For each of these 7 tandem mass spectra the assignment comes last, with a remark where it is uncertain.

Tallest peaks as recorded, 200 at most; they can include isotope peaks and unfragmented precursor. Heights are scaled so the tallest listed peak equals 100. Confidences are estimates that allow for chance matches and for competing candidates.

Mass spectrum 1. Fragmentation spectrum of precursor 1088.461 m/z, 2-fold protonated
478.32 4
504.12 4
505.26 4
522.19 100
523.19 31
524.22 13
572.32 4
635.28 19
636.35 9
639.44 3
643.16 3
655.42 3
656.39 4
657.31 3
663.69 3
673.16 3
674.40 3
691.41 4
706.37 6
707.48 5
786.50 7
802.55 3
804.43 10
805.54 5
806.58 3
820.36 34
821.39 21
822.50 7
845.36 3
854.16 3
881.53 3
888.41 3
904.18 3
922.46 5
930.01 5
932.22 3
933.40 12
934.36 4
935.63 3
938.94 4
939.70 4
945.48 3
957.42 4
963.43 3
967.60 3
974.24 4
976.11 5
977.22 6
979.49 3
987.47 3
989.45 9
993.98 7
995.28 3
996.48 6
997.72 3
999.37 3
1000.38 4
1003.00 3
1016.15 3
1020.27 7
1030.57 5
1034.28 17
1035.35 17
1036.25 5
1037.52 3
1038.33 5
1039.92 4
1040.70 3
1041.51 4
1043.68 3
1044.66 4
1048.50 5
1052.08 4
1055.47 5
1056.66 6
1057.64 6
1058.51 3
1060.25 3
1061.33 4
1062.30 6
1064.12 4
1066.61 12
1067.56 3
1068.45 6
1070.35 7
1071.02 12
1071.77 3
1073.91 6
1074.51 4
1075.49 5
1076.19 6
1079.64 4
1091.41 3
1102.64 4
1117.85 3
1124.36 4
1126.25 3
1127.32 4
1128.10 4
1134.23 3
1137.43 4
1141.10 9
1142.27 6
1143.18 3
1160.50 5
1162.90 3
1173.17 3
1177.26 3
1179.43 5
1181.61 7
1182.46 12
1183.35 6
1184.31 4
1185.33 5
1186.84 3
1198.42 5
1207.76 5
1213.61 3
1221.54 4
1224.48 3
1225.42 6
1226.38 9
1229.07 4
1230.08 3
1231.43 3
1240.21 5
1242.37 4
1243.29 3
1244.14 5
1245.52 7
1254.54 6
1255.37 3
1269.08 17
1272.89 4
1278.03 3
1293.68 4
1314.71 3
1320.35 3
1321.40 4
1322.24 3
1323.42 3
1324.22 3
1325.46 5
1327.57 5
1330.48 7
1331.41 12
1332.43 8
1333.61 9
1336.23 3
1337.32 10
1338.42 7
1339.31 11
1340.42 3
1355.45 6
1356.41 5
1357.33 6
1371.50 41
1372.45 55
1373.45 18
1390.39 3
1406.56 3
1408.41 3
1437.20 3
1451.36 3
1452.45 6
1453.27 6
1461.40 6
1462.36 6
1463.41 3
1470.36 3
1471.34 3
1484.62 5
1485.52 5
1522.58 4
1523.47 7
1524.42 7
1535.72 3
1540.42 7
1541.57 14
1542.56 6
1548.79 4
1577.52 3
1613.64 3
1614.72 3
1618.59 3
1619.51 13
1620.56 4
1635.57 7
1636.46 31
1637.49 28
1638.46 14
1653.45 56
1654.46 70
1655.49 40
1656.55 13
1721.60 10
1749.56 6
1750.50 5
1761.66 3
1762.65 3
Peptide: AIN[+0.9840]QGDDMC[+45.9877]FTINAIPTC[+45.9877]R [0.40]; alternatively AINQGDDMC[+45.9877]FTIN[+0.9840]AIPTC[+45.9877]R [0.30]; alternatively AINQ[+0.9840]GDDMC[+45.9877]FTINAIPTC[+45.9877]R [0.15]
Annotation, assuming the first:
522.19	y4
635.28	y5
706.37	y6
820.36	y7
933.40	y8
1181.61	y10
995.28	b9
1541.57	b14
1124.36	b10-18
1225.42	b11-18
1226.38	b11-17
523.19	y4 M+1
636.35	y5 M+1
821.39	y7 M+1
934.36	y8 M+1
1542.56	b14 M+1

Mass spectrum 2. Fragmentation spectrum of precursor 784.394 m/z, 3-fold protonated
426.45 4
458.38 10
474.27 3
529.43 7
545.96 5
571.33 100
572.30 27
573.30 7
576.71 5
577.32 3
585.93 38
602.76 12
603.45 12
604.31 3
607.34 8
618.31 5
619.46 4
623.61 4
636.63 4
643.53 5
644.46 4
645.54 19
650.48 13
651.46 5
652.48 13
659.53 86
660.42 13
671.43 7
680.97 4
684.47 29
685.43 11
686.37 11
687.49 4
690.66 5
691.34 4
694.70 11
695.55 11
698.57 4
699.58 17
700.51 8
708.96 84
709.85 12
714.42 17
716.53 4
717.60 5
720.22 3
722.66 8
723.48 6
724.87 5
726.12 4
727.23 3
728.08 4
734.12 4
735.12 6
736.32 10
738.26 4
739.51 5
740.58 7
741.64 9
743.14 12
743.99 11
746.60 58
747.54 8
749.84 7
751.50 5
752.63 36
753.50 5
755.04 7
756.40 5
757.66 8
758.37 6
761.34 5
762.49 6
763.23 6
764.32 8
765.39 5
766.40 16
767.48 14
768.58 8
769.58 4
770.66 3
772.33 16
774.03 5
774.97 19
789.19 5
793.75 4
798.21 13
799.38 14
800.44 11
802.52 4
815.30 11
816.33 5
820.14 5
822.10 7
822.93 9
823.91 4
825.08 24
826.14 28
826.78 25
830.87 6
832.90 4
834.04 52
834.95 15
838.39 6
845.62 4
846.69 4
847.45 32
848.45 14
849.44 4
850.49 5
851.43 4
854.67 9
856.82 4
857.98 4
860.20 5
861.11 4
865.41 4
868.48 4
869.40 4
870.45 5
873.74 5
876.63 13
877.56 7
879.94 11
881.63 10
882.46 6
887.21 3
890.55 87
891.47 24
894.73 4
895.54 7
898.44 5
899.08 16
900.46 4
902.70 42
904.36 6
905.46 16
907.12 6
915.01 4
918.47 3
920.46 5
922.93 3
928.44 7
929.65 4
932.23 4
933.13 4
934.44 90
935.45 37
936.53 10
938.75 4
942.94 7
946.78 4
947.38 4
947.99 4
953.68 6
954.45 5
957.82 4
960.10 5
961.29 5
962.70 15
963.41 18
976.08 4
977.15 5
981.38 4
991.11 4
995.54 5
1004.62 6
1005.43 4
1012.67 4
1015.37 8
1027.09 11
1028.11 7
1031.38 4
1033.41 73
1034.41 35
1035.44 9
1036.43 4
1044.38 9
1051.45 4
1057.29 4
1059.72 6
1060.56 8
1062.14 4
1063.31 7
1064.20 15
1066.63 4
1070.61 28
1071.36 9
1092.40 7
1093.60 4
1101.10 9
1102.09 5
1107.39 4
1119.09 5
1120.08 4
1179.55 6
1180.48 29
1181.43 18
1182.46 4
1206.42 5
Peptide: LPSKEEDAYHFVSYIPLEGR isolated at M+1 [0.99]
Annotation:
474.27	y4
571.33	y5
847.45	y7
934.44	y8
1180.48	y10
1027.09	y17^2
1070.61	y18^2
746.60	y19^3
799.38	b7
870.45	b8
585.93	b10^2
708.96	b12^2
752.63	b13^2
890.55	b15^2
659.53	y11^2 or b11^2
684.47	y6 or b6
834.04	y14^2 or b14^2
1033.41	y9 or b9
572.30	y5 M+1
848.45	y7 M+1
935.45	y8 M+1
1181.43	y10 M+1

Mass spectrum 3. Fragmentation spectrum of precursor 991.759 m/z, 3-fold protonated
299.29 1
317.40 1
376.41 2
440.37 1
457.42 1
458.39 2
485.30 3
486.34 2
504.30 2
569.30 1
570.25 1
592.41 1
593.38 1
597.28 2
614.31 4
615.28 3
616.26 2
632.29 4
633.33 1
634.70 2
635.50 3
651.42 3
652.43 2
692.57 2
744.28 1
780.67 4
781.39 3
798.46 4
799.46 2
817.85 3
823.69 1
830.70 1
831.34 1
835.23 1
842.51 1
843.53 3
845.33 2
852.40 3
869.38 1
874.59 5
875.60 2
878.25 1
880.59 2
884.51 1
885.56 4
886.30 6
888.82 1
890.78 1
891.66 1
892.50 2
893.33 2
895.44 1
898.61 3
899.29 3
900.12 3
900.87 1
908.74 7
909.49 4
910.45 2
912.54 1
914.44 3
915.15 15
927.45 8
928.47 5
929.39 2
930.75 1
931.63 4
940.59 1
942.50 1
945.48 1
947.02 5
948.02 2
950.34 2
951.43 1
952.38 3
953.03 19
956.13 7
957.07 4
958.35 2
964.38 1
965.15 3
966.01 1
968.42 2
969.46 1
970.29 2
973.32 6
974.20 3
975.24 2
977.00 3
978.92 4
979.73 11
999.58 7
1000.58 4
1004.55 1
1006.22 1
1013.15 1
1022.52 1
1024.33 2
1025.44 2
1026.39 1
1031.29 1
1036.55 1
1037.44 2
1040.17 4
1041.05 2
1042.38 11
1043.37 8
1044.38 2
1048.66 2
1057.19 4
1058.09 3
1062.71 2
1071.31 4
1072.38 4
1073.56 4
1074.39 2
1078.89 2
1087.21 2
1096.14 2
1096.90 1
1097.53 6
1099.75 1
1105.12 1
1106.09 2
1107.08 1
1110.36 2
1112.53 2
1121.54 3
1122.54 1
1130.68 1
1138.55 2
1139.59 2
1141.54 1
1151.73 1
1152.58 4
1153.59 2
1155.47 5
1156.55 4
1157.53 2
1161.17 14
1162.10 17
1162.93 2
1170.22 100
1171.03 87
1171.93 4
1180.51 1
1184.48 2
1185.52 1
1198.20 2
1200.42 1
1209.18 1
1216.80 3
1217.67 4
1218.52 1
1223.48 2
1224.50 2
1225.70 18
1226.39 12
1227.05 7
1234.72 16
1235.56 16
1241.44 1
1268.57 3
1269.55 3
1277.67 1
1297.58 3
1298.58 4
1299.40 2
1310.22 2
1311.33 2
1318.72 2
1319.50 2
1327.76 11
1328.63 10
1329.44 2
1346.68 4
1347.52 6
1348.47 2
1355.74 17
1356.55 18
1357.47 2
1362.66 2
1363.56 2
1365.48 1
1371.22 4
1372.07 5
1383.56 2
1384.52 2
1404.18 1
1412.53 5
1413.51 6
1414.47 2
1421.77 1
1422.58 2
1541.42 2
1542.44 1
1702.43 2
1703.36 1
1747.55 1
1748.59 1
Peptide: DNSWEPEDHLSC[+45.9877]QDLIDEFFKDNK isolated at M+3 [0.98]
Annotation:
651.42	y5
798.46	y6
927.45	y7
1042.38	y8
1155.47	y9
1268.57	y10
874.59	y14^2
999.58	y16^2
1057.19	y17^2
1121.54	y18^2
1170.22	y19^2
1234.72	y20^2
1327.76	y21^2
1371.22	y22^2
632.29	b5
973.32	b8
1223.48	b10
1355.74	b22^2
1412.53	b23^2
781.39	y6-17
1025.44	y8-17
1225.70	y20-18^2 or b20-17^2
633.33	b5 M+1
799.46	y6 M+1
928.47	y7 M+1
974.20	b8 M+1
1026.39	y8-17 M+1
1043.37	y8 M+1
1156.55	y9 M+1
1224.50	b10 M+1
1269.55	y10 M+1

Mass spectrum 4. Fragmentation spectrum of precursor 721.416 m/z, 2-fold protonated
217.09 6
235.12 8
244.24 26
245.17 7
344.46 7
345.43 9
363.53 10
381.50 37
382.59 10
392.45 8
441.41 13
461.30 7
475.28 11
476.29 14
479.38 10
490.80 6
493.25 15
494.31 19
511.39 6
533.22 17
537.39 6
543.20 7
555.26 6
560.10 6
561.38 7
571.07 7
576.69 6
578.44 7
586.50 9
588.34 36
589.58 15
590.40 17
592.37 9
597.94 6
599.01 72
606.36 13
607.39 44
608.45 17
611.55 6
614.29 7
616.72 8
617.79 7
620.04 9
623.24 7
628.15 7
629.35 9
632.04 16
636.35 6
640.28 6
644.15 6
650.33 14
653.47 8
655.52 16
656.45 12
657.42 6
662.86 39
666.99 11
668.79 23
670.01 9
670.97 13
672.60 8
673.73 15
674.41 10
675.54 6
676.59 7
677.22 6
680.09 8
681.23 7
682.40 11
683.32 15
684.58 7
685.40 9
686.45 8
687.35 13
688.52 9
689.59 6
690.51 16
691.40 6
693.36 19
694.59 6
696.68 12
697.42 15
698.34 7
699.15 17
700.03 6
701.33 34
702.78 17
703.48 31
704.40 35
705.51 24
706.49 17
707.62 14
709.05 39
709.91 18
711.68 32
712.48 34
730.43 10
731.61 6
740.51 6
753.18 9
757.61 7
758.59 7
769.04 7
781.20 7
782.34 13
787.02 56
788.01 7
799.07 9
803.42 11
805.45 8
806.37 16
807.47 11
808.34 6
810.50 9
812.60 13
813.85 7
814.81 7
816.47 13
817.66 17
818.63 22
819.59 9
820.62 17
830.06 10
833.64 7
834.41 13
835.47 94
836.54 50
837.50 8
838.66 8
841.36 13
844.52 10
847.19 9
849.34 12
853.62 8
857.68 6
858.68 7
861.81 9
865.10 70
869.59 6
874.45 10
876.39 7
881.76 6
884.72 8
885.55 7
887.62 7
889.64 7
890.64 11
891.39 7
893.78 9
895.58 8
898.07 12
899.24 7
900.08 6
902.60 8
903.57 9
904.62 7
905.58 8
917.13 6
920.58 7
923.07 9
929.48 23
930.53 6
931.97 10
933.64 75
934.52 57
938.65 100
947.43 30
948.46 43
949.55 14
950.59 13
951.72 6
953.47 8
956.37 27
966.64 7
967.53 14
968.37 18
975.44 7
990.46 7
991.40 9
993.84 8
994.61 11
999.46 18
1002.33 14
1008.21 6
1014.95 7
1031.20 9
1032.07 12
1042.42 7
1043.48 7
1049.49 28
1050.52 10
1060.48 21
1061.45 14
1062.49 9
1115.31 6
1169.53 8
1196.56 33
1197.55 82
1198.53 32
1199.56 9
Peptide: MIFTLLDLLHPK isolated at M+1 [0.99]
Annotation:
494.31	y4
607.39	y5
835.47	y7
948.46	y8
1049.49	y9
1196.56	y10
599.01	y10^2
493.25	b4
606.36	b5
834.41	b7
947.43	b8
1060.48	b9
1197.55	b10
701.33	b6-18
1042.42	b9-18
217.09	a2
711.68	p-18^2
608.45	y5 M+1
836.54	y7 M+1
949.55	y8 M+1
1050.52	y9 M+1
1061.45	b9 M+1
1198.53	b10 M+1

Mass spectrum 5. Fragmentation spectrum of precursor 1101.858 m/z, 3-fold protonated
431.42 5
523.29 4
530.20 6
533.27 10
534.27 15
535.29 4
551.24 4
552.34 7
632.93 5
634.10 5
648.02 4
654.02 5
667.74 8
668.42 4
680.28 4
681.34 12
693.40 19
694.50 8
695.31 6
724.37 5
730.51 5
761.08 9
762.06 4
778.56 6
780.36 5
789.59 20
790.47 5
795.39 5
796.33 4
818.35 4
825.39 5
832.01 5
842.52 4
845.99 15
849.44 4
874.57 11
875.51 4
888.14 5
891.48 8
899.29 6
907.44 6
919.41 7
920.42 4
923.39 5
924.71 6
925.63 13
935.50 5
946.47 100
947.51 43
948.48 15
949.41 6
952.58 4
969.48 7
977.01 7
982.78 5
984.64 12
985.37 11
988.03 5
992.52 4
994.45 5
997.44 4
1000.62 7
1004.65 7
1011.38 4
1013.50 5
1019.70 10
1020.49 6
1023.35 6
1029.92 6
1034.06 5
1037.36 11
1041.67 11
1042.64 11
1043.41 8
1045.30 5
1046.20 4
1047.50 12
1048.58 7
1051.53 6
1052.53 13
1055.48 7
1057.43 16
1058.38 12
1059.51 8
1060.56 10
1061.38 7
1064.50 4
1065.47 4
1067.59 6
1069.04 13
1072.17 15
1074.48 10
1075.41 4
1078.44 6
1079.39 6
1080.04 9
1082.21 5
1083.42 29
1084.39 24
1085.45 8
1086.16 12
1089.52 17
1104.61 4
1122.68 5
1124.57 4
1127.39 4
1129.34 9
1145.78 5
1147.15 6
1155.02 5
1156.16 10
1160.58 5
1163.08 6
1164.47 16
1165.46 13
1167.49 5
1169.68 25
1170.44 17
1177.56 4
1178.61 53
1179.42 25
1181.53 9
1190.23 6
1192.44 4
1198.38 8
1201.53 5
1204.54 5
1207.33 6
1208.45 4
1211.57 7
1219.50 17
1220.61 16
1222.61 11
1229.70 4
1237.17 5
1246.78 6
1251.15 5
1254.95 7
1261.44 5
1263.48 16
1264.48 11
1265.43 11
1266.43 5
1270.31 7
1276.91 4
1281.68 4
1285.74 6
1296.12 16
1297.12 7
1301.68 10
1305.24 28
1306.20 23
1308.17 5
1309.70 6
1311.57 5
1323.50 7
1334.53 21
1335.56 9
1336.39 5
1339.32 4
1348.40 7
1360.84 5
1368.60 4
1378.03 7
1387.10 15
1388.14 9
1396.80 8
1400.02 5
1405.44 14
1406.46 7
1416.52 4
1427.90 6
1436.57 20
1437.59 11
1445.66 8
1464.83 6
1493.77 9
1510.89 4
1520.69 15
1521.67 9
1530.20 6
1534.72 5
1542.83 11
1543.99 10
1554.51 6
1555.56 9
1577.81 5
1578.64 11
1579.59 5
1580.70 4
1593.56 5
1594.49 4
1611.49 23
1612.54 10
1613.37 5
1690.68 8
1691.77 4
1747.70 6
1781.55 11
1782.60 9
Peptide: SRPGYYAQAGIVAWGIGC[+45.9877]GEDGTPGVYVNVAK isolated at M+2 [0.55]; alternatively SRPGYYAQAGIVAWGIGC[+45.9877]GEDGTPGVYVN[+0.9840]VAK isolated at M+1 [0.25]; alternatively SRPGYYAQ[+0.9840]AGIVAWGIGC[+45.9877]GEDGTPGVYVNVAK isolated at M+1 [0.15]
A deamidated peptide is hard to tell from a heavier isotope of the unmodified one.
Annotation, assuming the first:
530.20	y5
693.40	y6
849.44	y8
946.47	y9
1047.50	y10
1219.50	y12
1405.44	y14
1554.51	y15
1611.49	y16
891.48	y18^2
984.64	y19^2
923.39	b8
994.45	b9
1164.47	b11
1263.48	b12
1334.53	b13
667.74	b13^2
1520.69	b14
789.59	b15^2
1690.68	b16
845.99	b16^2
1747.70	b17
874.57	b17^2
1178.61	b23^2
1305.24	b26^2
1436.57	b28^2
1542.83	b30^2
1578.64	b31^2
1201.53	y12-18
1060.56	y21-18^2
1296.12	b26-18^2
694.50	y6 M+1
947.51	y9 M+1
1048.58	y10 M+1
1165.46	b11 M+1
1264.48	b12 M+1
1335.56	b13 M+1
1406.46	y14 M+1
1521.67	b14 M+1
1612.54	y16 M+1
1691.77	b16 M+1

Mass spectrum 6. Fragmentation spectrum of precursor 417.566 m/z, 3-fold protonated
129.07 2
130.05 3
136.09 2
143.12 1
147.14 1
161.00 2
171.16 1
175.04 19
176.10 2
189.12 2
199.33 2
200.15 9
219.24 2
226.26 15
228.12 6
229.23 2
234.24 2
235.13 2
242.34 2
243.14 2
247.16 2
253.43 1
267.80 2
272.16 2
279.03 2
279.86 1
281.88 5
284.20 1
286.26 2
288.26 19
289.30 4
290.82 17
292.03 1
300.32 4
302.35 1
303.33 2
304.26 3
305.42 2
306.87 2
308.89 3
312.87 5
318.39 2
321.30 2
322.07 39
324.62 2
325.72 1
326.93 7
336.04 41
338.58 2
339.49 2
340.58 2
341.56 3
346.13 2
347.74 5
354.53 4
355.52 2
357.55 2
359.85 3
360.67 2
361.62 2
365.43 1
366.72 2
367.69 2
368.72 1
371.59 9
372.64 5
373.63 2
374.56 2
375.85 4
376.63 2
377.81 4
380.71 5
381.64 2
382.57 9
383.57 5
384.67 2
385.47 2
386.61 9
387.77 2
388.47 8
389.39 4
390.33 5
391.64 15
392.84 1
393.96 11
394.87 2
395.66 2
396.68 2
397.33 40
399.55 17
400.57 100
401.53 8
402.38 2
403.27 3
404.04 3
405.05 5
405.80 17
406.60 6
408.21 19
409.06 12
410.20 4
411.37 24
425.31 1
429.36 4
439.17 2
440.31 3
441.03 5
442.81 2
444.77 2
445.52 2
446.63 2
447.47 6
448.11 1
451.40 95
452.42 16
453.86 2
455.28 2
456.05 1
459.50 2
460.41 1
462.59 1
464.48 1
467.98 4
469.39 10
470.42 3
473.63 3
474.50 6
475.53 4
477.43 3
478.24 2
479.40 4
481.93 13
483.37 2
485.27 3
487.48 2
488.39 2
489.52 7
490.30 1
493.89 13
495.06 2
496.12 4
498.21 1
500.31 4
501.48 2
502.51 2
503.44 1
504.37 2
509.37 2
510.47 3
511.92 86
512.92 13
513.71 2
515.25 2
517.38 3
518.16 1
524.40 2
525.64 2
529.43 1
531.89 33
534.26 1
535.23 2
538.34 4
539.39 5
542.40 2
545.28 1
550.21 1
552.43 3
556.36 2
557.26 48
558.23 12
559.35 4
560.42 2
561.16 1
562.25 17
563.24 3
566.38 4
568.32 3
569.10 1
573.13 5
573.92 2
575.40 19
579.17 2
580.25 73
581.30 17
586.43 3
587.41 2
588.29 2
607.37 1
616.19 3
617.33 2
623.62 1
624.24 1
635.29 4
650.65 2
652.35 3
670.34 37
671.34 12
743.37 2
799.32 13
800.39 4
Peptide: KLEEGLEYIR isolated at M+1 [0.99]
Annotation:
175.04	y1
288.26	y2
451.40	y3
226.26	y3^2
580.25	y4
290.82	y4^2
500.31	b4
557.26	b5
670.34	b6
336.04	b6^2
799.32	b7
400.57	b7^2
481.93	b8^2
562.25	y4-18
411.37	p-18^3
136.09	Y immonium
452.42	y3 M+1
558.23	b5 M+1
581.30	y4 M+1
671.34	b6 M+1
800.39	b7 M+1

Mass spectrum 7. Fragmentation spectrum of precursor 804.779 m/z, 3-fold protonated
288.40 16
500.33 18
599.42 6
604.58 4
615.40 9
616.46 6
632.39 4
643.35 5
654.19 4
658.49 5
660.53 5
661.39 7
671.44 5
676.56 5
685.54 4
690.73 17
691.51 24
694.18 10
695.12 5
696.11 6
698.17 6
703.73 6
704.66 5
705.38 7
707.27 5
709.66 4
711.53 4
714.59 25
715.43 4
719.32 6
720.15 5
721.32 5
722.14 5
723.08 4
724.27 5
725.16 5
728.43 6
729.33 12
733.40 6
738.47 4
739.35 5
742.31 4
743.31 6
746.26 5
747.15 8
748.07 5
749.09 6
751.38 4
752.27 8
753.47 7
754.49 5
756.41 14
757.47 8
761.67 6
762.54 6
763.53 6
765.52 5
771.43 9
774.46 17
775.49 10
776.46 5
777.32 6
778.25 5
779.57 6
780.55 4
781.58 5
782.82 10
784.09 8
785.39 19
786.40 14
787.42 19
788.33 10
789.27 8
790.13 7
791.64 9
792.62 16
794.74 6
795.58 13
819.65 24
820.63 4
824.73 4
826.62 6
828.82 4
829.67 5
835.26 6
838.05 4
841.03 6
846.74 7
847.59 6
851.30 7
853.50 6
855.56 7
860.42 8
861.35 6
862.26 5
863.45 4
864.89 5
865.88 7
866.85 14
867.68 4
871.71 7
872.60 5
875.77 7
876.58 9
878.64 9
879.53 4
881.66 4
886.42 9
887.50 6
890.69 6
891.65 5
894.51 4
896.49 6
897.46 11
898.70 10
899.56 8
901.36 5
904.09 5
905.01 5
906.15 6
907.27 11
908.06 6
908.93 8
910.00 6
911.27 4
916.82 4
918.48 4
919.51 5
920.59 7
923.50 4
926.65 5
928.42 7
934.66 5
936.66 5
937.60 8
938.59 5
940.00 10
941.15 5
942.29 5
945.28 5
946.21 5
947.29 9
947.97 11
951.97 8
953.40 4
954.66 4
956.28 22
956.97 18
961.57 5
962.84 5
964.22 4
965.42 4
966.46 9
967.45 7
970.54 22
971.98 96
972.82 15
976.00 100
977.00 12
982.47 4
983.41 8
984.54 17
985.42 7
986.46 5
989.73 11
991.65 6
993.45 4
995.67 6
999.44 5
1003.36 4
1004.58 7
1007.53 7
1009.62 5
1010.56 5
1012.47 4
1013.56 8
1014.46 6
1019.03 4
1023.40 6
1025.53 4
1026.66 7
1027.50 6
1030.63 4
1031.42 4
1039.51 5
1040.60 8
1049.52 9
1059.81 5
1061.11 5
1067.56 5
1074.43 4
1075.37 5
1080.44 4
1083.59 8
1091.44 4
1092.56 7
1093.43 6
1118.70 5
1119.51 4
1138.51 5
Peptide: LTVPSYIPLPPYALTGEVPDLR isolated at M+1 [0.90]
Annotation:
500.33	y4
728.43	y6
785.39	y7
886.42	y8
714.59	y13^2
819.65	y15^2
1049.52	y19^2
661.39	b6
774.46	b7
984.54	b9
907.27	b17^2
756.41	b7-18
757.47	b7-18 M+1
775.49	b7 M+1
887.50	y8 M+1
985.42	b9 M+1

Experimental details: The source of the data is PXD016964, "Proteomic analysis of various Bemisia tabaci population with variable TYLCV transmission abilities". The sample originates from Bemisia tabaci. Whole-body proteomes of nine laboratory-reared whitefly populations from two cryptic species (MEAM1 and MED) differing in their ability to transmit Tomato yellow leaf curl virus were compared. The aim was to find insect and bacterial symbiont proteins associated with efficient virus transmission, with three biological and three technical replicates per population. Adults ground in liquid nitrogen, TCA-acetone precipitation, urea solubilisation, DTT reduction, MMTS blocking, trypsin digestion, SPE desalting; nanoLC C18 on LTQ Orbitrap Velos, top-10 DDA, triplicate injections with blanks. Sample details: material: whole adult insects; medium: cotton seedlings. The proteins were cleaved with trypsin. The instrument in this experiment was LTQ Orbitrap Velos. The fragment scans are low resolution (about ±0.5 m/z).